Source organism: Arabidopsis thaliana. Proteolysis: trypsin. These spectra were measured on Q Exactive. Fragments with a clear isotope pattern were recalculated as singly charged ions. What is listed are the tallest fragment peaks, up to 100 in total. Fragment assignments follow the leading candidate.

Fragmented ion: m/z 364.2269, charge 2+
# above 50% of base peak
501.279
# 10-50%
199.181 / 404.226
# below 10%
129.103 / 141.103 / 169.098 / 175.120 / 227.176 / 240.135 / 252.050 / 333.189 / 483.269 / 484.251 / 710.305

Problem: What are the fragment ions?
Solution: 175.120 = y1, 333.189 = y3, 404.226 = y4, 501.279 = y5, 227.176 = b2, 483.269 = y5-H2O, 484.251 = y5-NH3, 199.181 = a2, 141.103 = int. PA-CO, 169.098 = int. PA, 240.135 = int. PAA

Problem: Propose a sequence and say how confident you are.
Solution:
  IIPAASR, 99%

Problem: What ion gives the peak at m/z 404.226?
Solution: The signal at m/z 404.226 is annotated y4: the last 4 residues (AASR), charge 1+.

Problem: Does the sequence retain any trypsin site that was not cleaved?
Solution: No missed cleavages.

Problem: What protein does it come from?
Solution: Calcium sensing receptor, chloroplastic (CAS, Q9FN48), residues 366 to 372 (shared; other genes: 2).

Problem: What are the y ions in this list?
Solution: y1, y3, y4 and y5.